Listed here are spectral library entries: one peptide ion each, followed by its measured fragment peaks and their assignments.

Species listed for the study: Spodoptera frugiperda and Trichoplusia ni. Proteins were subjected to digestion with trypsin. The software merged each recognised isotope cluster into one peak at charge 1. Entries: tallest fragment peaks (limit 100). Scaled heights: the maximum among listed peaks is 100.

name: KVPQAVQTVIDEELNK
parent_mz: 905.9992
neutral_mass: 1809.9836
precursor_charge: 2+
moz: [226.12, 129.10, 297.16, 1583.83, 396.22, 261.16, 1358.72, 1060.55, 860.44, 1287.68, 1188.61, 747.35, 374.24, 1171.59, 632.33, 368.23, 147.11, 198.12, 524.28, 959.50, 115.09, 503.28, 244.13, 1566.81, 607.32, 724.40, 1810.99, 374.12, 706.39, 952.52, 130.09, 228.17, 183.15, 1548.79, 487.20, 245.08, 625.33, 1210.60, 837.48, 120.08, 481.28, 243.14, 136.08, 228.14, 209.09, 200.10, 1170.60, 175.12, 210.16, 358.16, 1042.52, 259.09, 110.07, 1081.55, 201.12, 329.18, 951.57, 413.25, 197.13, 499.29, 479.26, 623.39, 669.31, 311.17, 229.12, 783.41, 1340.69, 687.32, 819.46, 734.88, 1682.88, 1437.75, 1323.67, 212.10, 485.27, 914.45, 215.14, 217.08, 507.26, 614.32, 1153.56, 230.11, 181.13, 540.27, 382.21, 815.37, 380.23, 1438.73, 408.19, 280.13, 1179.67, 798.36, 211.14, 410.24, 171.11, 169.13, 213.09, 1064.67, 586.27, 933.55]
h: [100, 99, 91, 71, 47, 42, 37, 32, 27, 26, 26, 22, 20, 20, 20, 20, 19, 18, 17, 16, 15, 14, 13, 13, 11, 11, 11, 10, 10, 9, 9, 9, 8, 8, 8, 7, 7, 7, 7, 7, 6, 6, 6, 5, 5, 5, 5, 5, 5, 4, 4, 4, 4, 4, 4, 4, 4, 4, 4, 4, 4, 4, 3, 3, 3, 3, 3, 3, 3, 3, 3, 3, 3, 3, 3, 3, 3, 3, 3, 3, 3, 3, 3, 3, 3, 3, 3, 3, 3, 3, 2, 2, 2, 2, 2, 2, 2, 2, 2, 2]
ann: ["internal PQ", "y1-H2O", "internal PQA", "y14", "internal VPQA", "y2", "y12", "y9", "y7", "y11", "y10", "y6", "y3", "y10-NH3", "y5", null, "y1", "internal PQ-CO", "internal PQAVQ", "y8", null, "y4", "y2-NH3", "y14-NH3", null, null, "precursor", "internal DEE", null, null, "y1-NH3", "b2", null, null, "internal IDEE", "internal DE", "internal PQAVQT", null, null, null, null, "y2-H2O", null, "internal VQ", null, "internal QA", "y10-H2O", null, "b2-H2O", "internal IDE", null, "internal EE", null, null, "internal TV", "internal VQT", "b9", null, "internal VP", null, null, "b6", null, "internal VQT-H2O", "internal ID", "y14-H2O^2", null, null, null, "y13-H2O^2", "y15", "b13", null, "internal QT-H2O", "y4-H2O", null, null, "internal DE-CO", null, "y5-H2O", null, "internal QT", null, null, null, null, null, null, null, null, "b11", null, "b2-NH3", null, "internal AV", "internal VP-CO", null, null, null, "b9-H2O"]
How sure: confident

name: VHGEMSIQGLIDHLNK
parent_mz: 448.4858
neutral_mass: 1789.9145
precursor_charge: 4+
moz: [623.26, 237.13, 110.07, 641.27, 739.41, 626.33, 129.10, 511.30, 143.12, 366.18, 261.16, 423.20, 253.09, 510.78, 147.11, 909.51, 173.13, 374.24, 130.09, 166.06, 554.24, 646.33, 220.11, 294.16, 136.08, 239.62, 251.15, 324.13, 647.32, 510.29, 120.08, 299.17, 524.19, 509.27, 168.08, 226.12, 613.27, 195.09, 186.09, 201.12, 1019.57, 171.11, 479.26, 209.14, 199.18, 852.49, 640.28, 244.13, 450.27, 1002.54, 526.25, 492.22, 223.16, 455.17, 595.26, 619.32, 542.20, 609.30, 348.16, 225.10, 367.23, 175.12, 875.43, 231.11, 169.06, 306.12, 131.12, 481.21, 155.12, 536.29, 565.27, 158.09, 874.45, 395.20, 141.07, 760.40, 209.09, 478.24, 244.17, 354.68, 608.32, 242.15, 649.37, 736.35, 156.08, 1020.55, 437.23, 405.19, 722.39, 732.41, 347.19, 588.22, 874.44, 229.12, 892.47, 187.07, 297.14, 763.41, 140.08, 215.14]
h: [100, 83, 80, 72, 71, 69, 66, 59, 58, 56, 47, 46, 43, 40, 38, 37, 32, 29, 28, 27, 25, 24, 24, 24, 22, 21, 21, 21, 21, 20, 19, 16, 16, 16, 16, 14, 14, 14, 14, 13, 13, 13, 13, 12, 12, 12, 12, 11, 11, 11, 11, 11, 10, 10, 10, 10, 10, 10, 9, 9, 9, 9, 8, 8, 8, 8, 8, 8, 8, 8, 8, 7, 7, 7, 7, 7, 7, 7, 6, 6, 6, 6, 6, 6, 6, 6, 6, 6, 6, 5, 5, 5, 5, 5, 5, 5, 5, 4, 4, 4]
ann: ["b6-H2O", "b2", "imm(H)", "b6", "y6", "y5", "y1-H2O", "y4", "internal GL-CO", "internal IDH", "y2", "b4", "internal DH", "y9-NH3^2", "y1", "y8", "internal SI-CO", "y3", "y1-NH3", null, "b5", null, null, "b3", null, null, "internal HL", "internal HGE", null, "y9-H2O^2", null, "internal IQG", null, null, null, null, "a6", "internal HG", "internal QG", "internal SI", "y9-H2O", "internal GL", "internal LIDH", "a2", null, "y7", null, "y2-NH3", null, null, "a5", null, "internal HL-CO", "internal HGEM", null, null, null, "y5-NH3", null, "internal DH-CO", null, null, null, null, "internal GE-H2O", "internal HGE-H2O", null, null, null, null, null, "internal QG-CO", null, "a4", null, null, null, null, null, null, "y5-H2O", "internal IQ", null, "b7-H2O", null, "y9-NH3", null, "b4-H2O", "y6-NH3", null, null, null, null, "internal ID", null, "internal GE", null, null, null, null]
How sure: confident

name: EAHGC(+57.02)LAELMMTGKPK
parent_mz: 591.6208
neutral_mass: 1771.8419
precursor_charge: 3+
moz: [129.10, 868.36, 672.39, 661.37, 244.17, 186.12, 940.55, 530.33, 169.10, 739.32, 668.28, 792.41, 287.17, 640.29, 981.44, 268.16, 711.32, 850.35, 429.28, 555.20, 338.15, 226.15, 110.07, 721.31, 650.27, 771.46, 840.37, 147.11, 141.10, 939.55, 537.19, 622.27, 418.21, 201.09, 217.14, 905.49, 169.13, 200.14, 242.19, 263.09, 235.09, 413.20, 400.20, 963.43, 187.09, 643.36, 470.28, 233.10, 364.13, 197.16, 539.24, 320.14, 843.50, 224.18, 372.26, 526.29, 446.30, 395.19, 245.13, 130.09, 577.27, 1112.48, 215.14, 549.25, 781.36, 680.36, 509.19, 314.13, 173.09, 954.46, 205.10, 243.13, 228.13, 468.20, 581.29, 774.40, 227.10, 218.06, 527.20, 1034.54, 160.08, 531.24, 842.51, 559.26, 403.15, 953.44, 377.15, 610.28, 197.13, 1053.63, 355.12, 314.17, 136.08, 195.09, 498.29, 953.45, 175.12, 797.32, 331.14, 185.13]
h: [100, 41, 32, 30, 30, 29, 27, 26, 22, 22, 21, 19, 18, 18, 14, 13, 11, 11, 11, 10, 9, 9, 8, 8, 8, 8, 7, 7, 7, 7, 6, 6, 6, 6, 5, 5, 5, 5, 5, 5, 4, 4, 4, 4, 4, 4, 4, 4, 4, 4, 3, 3, 3, 3, 3, 3, 3, 3, 3, 3, 3, 3, 3, 3, 3, 2, 2, 2, 2, 2, 2, 2, 2, 2, 2, 2, 2, 2, 2, 2, 2, 2, 2, 2, 2, 2, 2, 2, 2, 2, 2, 2, 2, 1, 1, 1, 1, 1, 1, 1]
ann: ["y1-H2O", "b8", null, "y6", "y2", "internal GK", null, "y5", null, "b7", "b6", "y7", "internal TGK", "a6", "b9", null, "a7", "b8-H2O", "y4", "b5", "b3", "y2-H2O", "imm(H)", "b7-H2O", "b6-H2O", null, "a8", "y1", null, null, "b5-H2O", "b11^2", "internal MTGK", "b2", "internal LM-CO", "y8", null, null, null, "internal MM", "internal MM-CO", null, null, "b9-H2O", null, "y6-H2O", null, "internal MT", "internal MMT", null, null, "b3-H2O", null, null, "y3", null, null, null, "internal LM", "y1-NH3", null, "b10", "internal EL-CO", null, null, null, null, null, "a2", null, "internal MT-CO", "internal EL", null, "internal HGC(+57.02)L", null, "y7-H2O", null, "internal GC(+57.02)", "a5", "y9", null, null, null, null, null, null, "b4-H2O", null, null, null, "internal HGC(+57.02)", "internal LAE", null, "internal HG", null, "a9", null, null, "internal GC(+57.02)L", "internal LA"]
How sure: confident

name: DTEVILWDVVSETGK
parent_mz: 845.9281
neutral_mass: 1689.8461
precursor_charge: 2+
moz: [346.12, 328.11, 445.19, 120.08, 183.06, 199.07, 1002.49, 147.11, 136.08, 175.12, 129.10, 215.14, 505.26, 110.07, 130.09, 217.08, 1133.59, 305.18, 229.12, 185.16, 201.12, 181.06, 197.13, 818.42, 989.54, 204.13, 399.17, 262.09, 434.22, 558.28, 604.33, 1246.66, 216.10, 459.20, 169.13, 569.27, 199.18, 314.17, 213.16, 189.09, 498.23, 231.10, 1019.52, 441.18, 213.09, 183.15, 226.12, 183.11, 703.40, 171.11, 243.13, 199.11, 211.14, 330.17, 185.13, 385.26, 159.09, 427.19, 173.13, 170.09, 174.06, 129.07, 387.17, 240.14, 698.31, 542.28, 791.44, 417.20, 244.09, 284.16, 298.18, 915.50, 143.12, 849.42, 312.10, 227.18, 298.14, 173.09, 185.09, 155.08, 416.21, 198.09, 342.20, 239.18, 312.16, 159.08, 187.11, 169.10, 133.04, 221.13, 187.14, 242.15, 948.47, 187.07, 609.31, 241.08, 228.13, 156.08, 214.16, 230.08]
h: [100, 86, 74, 72, 70, 55, 52, 48, 45, 42, 41, 31, 30, 29, 28, 28, 26, 26, 26, 25, 24, 22, 22, 21, 21, 20, 18, 17, 17, 17, 17, 16, 16, 16, 16, 15, 15, 15, 15, 14, 14, 13, 13, 13, 13, 13, 13, 13, 12, 12, 12, 12, 12, 12, 11, 10, 10, 10, 10, 10, 9, 9, 9, 9, 9, 9, 9, 9, 9, 6, 6, 6, 5, 5, 5, 5, 5, 5, 5, 5, 5, 5, 5, 5, 5, 5, 5, 5, 5, 5, 5, 5, 5, 4, 4, 4, 4, 4, 4, 4]
ann: ["b3", "b3-H2O", "b4", null, null, "b2-H2O", "y9-H2O", "y1", null, null, "y1-H2O", null, null, null, "y1-NH3", "b2", "y10", "y3", null, null, null, null, null, null, null, "y2", null, null, "y4", "b5", null, "y11", null, null, null, null, null, null, null, "a2", null, null, null, null, null, null, null, null, null, null, null, null, null, "internal TEV", null, null, "imm(W)", "b4-H2O", null, null, null, null, null, null, null, null, null, "y4-NH3", null, null, null, null, null, null, null, null, null, null, null, null, "y4-H2O", null, "internal EVI", null, "internal TEV-H2O", null, "y2-NH3", null, null, null, null, null, null, null, null, null, null, null, null, null]
How sure: confident

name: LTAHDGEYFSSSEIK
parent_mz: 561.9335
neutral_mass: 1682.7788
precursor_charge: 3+
moz: [120.08, 136.08, 650.34, 338.18, 724.33, 260.20, 110.07, 147.11, 129.10, 887.39, 880.42, 859.40, 391.15, 373.14, 797.40, 253.09, 130.09, 696.33, 209.10, 131.12, 476.28, 286.10, 551.27, 217.08, 439.16, 242.15, 611.24, 304.11, 706.32, 892.46, 538.27, 510.19, 751.38, 283.14, 595.28, 175.07, 159.08, 550.26, 355.12, 482.19, 371.23, 319.11, 324.13, 244.09, 199.07, 423.24, 187.14, 119.05, 395.24, 425.18, 869.38, 774.30, 225.12, 175.12, 207.11, 842.37, 181.11, 215.14, 713.33, 142.12, 157.06, 235.11, 345.14, 602.22, 129.07, 991.45, 197.13, 330.17, 147.08, 201.12, 310.15, 841.38, 131.08, 673.26, 534.24, 122.07, 440.22, 226.08, 504.23, 242.19, 411.16, 632.33, 213.09, 186.12, 389.24, 779.39, 879.42, 204.14, 192.08, 1398.61, 675.38, 795.41, 152.11, 593.23, 468.21, 862.41, 583.25, 533.23, 990.47, 230.11]
h: [100, 59, 34, 30, 22, 20, 16, 15, 15, 12, 11, 11, 10, 9, 9, 8, 8, 8, 7, 7, 7, 6, 6, 6, 6, 5, 5, 5, 5, 5, 5, 5, 4, 4, 4, 4, 4, 4, 4, 4, 4, 4, 4, 4, 4, 4, 4, 4, 4, 4, 4, 4, 3, 3, 3, 3, 3, 3, 3, 3, 3, 3, 3, 3, 2, 2, 2, 2, 2, 2, 2, 2, 2, 2, 2, 2, 2, 2, 2, 2, 2, 2, 2, 2, 2, 2, 2, 2, 2, 2, 2, 2, 2, 2, 2, 2, 2, 2, 1, 1]
ann: ["imm(F)", "imm(Y)", "y6", null, "b7", "y2", "imm(H)", "y1", "y1-H2O", "b8", null, "a8", "internal SSSE", null, "y7", "internal HD", "y1-NH3", "a7", "internal AH", null, null, "internal SSE-H2O", null, "internal SE", "internal HDGE", null, null, "internal SSE", "b7-H2O", null, null, null, null, null, "b6", "internal SS", null, null, null, null, "y3-H2O", null, "internal AHD", null, "internal SE-H2O", "b4", "a2", null, "a4", "internal TAHD", "b8-H2O", null, null, null, "internal FS-CO", null, "internal AH-CO", "b2", null, null, "internal SS-H2O", "internal FS", null, null, null, null, "b2-H2O", "internal SEI", "internal SS-CO", null, "internal TAH", null, null, null, null, null, null, null, null, "y2-H2O", null, "y6-H2O", null, null, "y3", "y7-H2O", null, null, null, "y12", null, null, null, null, null, null, null, null, null, null]
How sure: confident